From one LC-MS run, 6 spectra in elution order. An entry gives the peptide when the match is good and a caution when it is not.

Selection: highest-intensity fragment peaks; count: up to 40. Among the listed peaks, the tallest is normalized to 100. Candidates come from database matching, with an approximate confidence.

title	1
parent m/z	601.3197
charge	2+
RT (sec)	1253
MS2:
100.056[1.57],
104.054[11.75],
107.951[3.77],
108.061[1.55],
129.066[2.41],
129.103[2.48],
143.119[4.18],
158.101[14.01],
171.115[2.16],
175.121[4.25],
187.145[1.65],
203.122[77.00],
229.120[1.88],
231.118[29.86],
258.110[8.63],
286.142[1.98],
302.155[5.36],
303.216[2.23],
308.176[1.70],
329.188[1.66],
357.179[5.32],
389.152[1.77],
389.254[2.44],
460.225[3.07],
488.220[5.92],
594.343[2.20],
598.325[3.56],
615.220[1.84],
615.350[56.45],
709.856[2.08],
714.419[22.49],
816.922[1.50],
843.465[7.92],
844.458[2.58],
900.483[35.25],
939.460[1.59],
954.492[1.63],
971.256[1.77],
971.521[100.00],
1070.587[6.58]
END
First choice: MVAGEVPETLR [99%]
Assignments: {"imm. M": 104.054, "int AG": 129.066, "int VA-CO": 143.119, "int VA": 171.115, "y1": 175.121, "a2": 203.122, "int EV": 229.120, "b2": 231.118, "int AGE": 258.110, "int GEV": 286.142, "b3": 302.155, "y5++": 308.176, "int VAGE": 357.179, "y3": 389.254, "a5": 460.225, "b5": 488.220, "y5-NH3": 598.325, "y5": 615.350, "y6": 714.419, "y7": 843.465, "y8": 900.483, "y9-NH3": 954.492, "y9": 971.521, "y10": 1070.587}

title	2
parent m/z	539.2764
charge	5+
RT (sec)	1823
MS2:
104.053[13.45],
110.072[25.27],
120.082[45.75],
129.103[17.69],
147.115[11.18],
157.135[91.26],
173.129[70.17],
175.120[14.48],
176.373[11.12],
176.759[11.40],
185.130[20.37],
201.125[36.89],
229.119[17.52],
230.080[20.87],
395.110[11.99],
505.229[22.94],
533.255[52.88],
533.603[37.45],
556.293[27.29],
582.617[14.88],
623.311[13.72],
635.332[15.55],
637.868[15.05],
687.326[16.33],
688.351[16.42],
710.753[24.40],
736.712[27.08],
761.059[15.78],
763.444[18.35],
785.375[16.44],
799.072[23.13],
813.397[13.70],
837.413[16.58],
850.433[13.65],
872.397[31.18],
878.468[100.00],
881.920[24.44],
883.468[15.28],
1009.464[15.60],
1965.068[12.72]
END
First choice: ALNDAFGIKHGLMTTIHSYTMSQR [90%]
Assignments: {"imm. M": 104.053, "imm. H": 110.072, "imm. F": 120.082, "a2": 157.135, "y1": 175.120, "b2": 185.130, "y8++": 505.229, "y19+++": 736.712, "y6": 785.375, "y14++": 813.397, "y7": 872.397, "y15++": 881.920, "y8": 1009.464}

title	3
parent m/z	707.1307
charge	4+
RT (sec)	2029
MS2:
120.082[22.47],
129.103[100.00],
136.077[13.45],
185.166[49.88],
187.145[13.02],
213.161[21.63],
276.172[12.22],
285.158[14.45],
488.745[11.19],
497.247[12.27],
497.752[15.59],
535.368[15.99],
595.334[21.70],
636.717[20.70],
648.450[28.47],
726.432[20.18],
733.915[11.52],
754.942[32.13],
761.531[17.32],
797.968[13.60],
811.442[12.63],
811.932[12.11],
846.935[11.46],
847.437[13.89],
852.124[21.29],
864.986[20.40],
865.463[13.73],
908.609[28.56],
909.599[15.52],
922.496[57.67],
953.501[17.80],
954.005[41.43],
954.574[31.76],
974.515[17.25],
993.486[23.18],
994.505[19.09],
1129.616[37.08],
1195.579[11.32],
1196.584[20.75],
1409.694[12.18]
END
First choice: QVRPNPWDIVAEKYPEGTILEGSVK [60%]
Assignments: {"y1-H2O": 129.103, "imm. Y": 136.077, "b8++": 497.247, "b5": 595.334, "y18++": 974.515, "b8": 993.486, "y11": 1129.616}

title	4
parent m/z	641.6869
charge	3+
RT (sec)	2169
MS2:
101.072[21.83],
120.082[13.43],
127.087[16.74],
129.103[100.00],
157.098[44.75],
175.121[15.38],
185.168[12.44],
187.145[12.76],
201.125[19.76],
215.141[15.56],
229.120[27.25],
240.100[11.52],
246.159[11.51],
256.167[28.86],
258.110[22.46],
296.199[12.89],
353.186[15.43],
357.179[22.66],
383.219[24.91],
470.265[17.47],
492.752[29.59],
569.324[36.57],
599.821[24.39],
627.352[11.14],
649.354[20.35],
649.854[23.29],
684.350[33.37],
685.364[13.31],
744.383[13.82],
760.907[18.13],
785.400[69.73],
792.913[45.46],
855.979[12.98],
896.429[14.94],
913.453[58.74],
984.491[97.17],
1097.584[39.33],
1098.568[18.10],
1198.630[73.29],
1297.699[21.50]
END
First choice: GVVEQLVTLAQTDSVHAR [99%]
Assignments: {"imm. Q": 101.072, "a2": 129.103, "b2": 157.098, "y1": 175.121, "int TL-CO": 187.145, "int VT": 201.125, "int TL": 215.141, "int VE": 229.120, "int EQ-H2O": 240.100, "y2": 246.159, "b3": 256.167, "int EQ": 258.110, "int VEQ": 357.179, "y3": 383.219, "int VEQL": 470.265, "y9++": 492.752, "y5": 569.324, "y11++": 599.821, "y12++": 649.354, "y12++ isotope": 649.854, "y6": 684.350, "y7": 785.400, "y8-NH3": 896.429, "y8": 913.453, "y9": 984.491, "y10": 1097.584, "y11": 1198.630, "y12": 1297.699}

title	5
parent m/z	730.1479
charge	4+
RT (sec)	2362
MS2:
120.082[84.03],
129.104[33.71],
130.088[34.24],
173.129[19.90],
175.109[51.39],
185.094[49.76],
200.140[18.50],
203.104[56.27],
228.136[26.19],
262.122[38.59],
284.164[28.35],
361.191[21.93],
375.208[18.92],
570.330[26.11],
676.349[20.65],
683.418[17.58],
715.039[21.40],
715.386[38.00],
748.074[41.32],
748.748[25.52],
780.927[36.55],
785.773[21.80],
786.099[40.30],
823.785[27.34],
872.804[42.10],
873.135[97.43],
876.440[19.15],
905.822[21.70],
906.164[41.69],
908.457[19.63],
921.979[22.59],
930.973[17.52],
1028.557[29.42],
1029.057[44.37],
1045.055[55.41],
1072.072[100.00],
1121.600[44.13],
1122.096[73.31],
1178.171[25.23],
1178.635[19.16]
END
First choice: TTVFNLVSGFYKPTRGEIIFDGQSIK [90%]
Assignments: {"imm. F": 120.082, "y1-H2O": 129.104, "y1-NH3": 130.088, "a2": 175.109, "b2-H2O": 185.094, "int NL-CO": 200.140, "b2": 203.104, "int NL": 228.136, "int FN": 262.122, "b3-H2O": 284.164, "int VFN": 361.191, "int FNL": 375.208, "y19+++": 715.039, "y20+++": 748.074, "y14++": 780.927, "y21+++": 785.773, "y22+++": 823.785, "y23+++": 872.804, "y23+++ isotope": 873.135, "y24+++": 905.822, "y24+++ isotope": 906.164, "y18++": 1028.557, "y18++ isotope": 1029.057, "y19++": 1072.072, "y20++": 1121.600, "y20++ isotope": 1122.096}

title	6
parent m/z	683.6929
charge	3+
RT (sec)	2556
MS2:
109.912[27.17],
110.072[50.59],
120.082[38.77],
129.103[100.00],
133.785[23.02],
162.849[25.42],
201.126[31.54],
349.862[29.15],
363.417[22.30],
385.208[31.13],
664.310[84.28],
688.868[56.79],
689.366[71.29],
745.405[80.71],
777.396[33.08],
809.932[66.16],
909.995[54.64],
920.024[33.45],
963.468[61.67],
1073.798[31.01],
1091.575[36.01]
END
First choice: ETSLEITALKDALSEAMAR [90%]
Assignments: {"int SL": 201.126, "y6": 664.310, "y13++": 688.868, "y13++ isotope": 689.366, "y14++": 745.405, "y7": 777.396, "y15++": 809.932, "y17++": 909.995, "y9": 963.468, "y10": 1091.575}

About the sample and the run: Recorded for this sample: material: cells; genotype: wild type; treatment: electron donor: ethanol; dose: 20 mM; medium: sulfate basal medium with cobalt and vitamin B12; time: mid-exponential phase. Proteolytic enzyme: trypsin. Fragmentation was carried out by HCD, with Orbitrap Exploris 480 as the instrument.